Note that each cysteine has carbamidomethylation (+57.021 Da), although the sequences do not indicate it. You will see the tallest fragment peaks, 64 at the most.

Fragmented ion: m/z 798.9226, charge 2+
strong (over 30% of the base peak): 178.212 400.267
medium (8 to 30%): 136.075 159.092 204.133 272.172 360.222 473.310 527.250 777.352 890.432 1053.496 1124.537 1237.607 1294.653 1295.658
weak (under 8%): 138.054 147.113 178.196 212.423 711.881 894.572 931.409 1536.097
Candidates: {"RNDYLDIYAIGVGK": "firm, 99%"}
Calculated mass: 1595.8308 Da
Precursor mass error: -0.1 ppm
Matched intensity: 45%
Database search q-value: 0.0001
Precursor neutral mass: 1595.831 Da
Residues whose order the peaks leave open: R1-D6
Explained peaks: 1124.537 [b9] | 136.075 [imm(Y)] | 777.352 [b6] | 890.432 [b7] | 1053.496 [b8] | 204.133 [y2] | 360.222 [y4] | 1295.658 [b11 iso1] | 1294.653 [b11] | 473.310 [y5] | 1237.607 [b10] | 527.250 [b8^2+] | 147.113 [y1]

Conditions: Biological source: Macaca mulatta. Conditions of this sample: material: depleted plasma; health: cortical injury of primary motor cortex; time: 14 days after injury (before second infusion). Enzyme: trypsin. Fragmentation was carried out by HCD, with Orbitrap Fusion Lumos as the instrument.